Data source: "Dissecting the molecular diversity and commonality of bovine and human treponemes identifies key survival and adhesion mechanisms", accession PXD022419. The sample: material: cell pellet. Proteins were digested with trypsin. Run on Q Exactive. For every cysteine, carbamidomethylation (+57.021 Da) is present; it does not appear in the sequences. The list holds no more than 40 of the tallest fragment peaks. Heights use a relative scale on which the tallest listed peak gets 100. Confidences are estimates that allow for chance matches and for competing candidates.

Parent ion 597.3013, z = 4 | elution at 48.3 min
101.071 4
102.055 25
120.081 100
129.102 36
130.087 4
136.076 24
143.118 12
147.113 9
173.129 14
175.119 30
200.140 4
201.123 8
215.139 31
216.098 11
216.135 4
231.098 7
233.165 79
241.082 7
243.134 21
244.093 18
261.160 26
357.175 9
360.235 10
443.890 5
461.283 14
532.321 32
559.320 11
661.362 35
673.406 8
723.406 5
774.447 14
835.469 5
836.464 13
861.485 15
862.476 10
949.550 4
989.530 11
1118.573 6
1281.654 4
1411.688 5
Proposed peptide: IFIEEESKEYEQSLEATGKR
Estimated probability: 99%
Theoretical neutral mass: 2385.1700 Da
Error: +2.6 ppm
Share of listed intensity explained: 75%
Bond coverage: 11 of 19
From protein: Universal stress family protein (FUT82_10575, A0A0B7GYU9)
Location: 56-75
Precursor neutral mass: 2385.176 Da
What each peak is:
101.071 4 immonium Q
102.055 25 immonium E
120.081 100 immonium F
129.102 36 unassigned
130.087 4 unassigned
136.076 24 immonium Y
143.118 12 unassigned
147.113 9 unassigned
173.129 14 SL-CO internal
175.119 30 y(1)
200.140 4 unassigned
201.123 8 SL internal
215.139 31 IE-CO internal
216.098 11 QS internal
216.135 4 SK internal
231.098 7 unassigned
233.165 79 a(2)
241.082 7 unassigned
243.134 21 IE internal
244.093 18 unassigned
261.160 26 b(2)
357.175 9 unassigned
360.235 10 y(3)
443.890 5 unassigned
461.283 14 y(4)
532.321 32 y(5)
559.320 11 unassigned
661.362 35 y(6)
673.406 8 unassigned
723.406 5 unassigned
774.447 14 y(7)
835.469 5 unassigned
836.464 13 unassigned
861.485 15 y(8)
862.476 10 unassigned
949.550 4 unassigned
989.530 11 y(9)
1118.573 6 y(10)
1281.654 4 y(11)
1411.688 5 unassigned